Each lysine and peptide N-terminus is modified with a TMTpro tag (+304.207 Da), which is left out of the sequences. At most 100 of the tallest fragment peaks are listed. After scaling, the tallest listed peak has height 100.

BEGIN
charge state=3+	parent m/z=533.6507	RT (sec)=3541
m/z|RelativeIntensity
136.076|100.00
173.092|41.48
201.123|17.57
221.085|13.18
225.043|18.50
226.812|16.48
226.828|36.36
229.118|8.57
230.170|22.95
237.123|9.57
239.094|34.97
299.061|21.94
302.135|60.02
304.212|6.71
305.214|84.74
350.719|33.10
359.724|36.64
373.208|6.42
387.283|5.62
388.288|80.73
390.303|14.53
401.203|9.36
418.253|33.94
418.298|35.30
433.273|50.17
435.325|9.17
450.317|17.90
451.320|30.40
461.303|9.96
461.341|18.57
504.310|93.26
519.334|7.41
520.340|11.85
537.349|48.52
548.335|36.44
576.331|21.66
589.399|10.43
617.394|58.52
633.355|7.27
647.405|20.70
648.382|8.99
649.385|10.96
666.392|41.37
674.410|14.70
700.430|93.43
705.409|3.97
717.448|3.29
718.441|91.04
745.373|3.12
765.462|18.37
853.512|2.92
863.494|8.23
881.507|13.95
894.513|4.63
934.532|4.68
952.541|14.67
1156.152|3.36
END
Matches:
1) QALTYAVN[Ammonia-loss]K (confidence 75%)
2) none of these (confidence 25%)
Ion assignments:
  451.320 y1
  548.335 y2
  647.405 y3
  359.724 y4^2
  433.273 b1
  504.310 b2
  617.394 b3
  718.441 b4
  881.507 b5
  952.541 b6
  700.430 b4-18
  863.494 b5-18
  934.532 b6-18
  589.399 a3
  853.512 a5
  136.076 imm. Y
  305.214 cleaved tag

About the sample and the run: Protease for the digest: trypsin. Instrument = Orbitrap Fusion Lumos.